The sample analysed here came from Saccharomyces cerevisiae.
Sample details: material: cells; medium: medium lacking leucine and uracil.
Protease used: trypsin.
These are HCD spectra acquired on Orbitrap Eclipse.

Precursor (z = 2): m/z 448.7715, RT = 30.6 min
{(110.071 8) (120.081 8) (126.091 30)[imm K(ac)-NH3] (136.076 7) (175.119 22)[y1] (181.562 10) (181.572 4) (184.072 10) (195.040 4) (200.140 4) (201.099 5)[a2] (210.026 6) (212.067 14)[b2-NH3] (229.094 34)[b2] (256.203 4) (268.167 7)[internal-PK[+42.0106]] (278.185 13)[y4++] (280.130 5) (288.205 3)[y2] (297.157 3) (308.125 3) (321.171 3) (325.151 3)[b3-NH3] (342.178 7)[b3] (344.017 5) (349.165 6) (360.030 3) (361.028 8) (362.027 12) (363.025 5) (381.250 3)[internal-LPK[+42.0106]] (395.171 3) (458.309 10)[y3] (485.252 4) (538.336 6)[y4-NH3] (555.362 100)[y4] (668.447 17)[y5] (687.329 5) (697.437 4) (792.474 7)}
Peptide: NNLPK[+42.0106]IR (99%)
Modifications: acetylation on K5
Monoisotopic mass: 895.5240 Da
Error: +5.0 ppm
Intensity explained: 66%
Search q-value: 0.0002
Observed mass: 895.528 Da
Order taken from the database: none